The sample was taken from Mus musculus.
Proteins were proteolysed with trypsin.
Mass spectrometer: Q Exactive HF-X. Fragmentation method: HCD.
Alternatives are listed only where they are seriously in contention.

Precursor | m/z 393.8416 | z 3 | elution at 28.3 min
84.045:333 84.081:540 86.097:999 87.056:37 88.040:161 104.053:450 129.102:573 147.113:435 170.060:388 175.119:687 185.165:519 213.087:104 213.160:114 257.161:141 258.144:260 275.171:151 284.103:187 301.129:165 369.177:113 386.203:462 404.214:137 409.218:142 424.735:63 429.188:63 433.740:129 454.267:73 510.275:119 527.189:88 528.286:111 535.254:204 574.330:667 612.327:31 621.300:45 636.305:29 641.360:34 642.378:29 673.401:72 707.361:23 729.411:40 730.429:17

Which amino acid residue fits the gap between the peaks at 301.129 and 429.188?
The observed gap, 128.059, agrees with the residue mass of glutamine (Q), 128.059.

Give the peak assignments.
| m/z | ion |
|---|---|
| 147.113 | y1 +K |
| 275.171 | y2 +Q |
| 404.214 | y3 +E |
| 535.254 | y4 +M |
| 636.305 | y5 +T |
| 301.129 | b2 +WN |
| 429.188 | b3 +Q |
| 129.102 | y1-H2O |
| 257.161 | y2-H2O |
| 258.144 | y2-NH3 |
| 386.203 | y3-H2O |
| 284.103 | b2-NH3 |
| 527.189 | b4-NH3 |
| 84.045 | Imm-E-H2O |
| 84.081 | Imm-K-NH3 |
| 87.056 | Imm-N |
| 88.040 | Imm-D |
| 104.053 | Imm-M |

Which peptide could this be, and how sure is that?
* WNQDTMEQK (prob. 99%)

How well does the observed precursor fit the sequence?
The calculated m/z equals 393.8415; accordingly, the error equals +0.3 ppm.

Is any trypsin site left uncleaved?
Zero.

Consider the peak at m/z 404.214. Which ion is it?
The signal at m/z 404.214 corresponds to y3, namely the last 3 residues (EQK), charge 1+.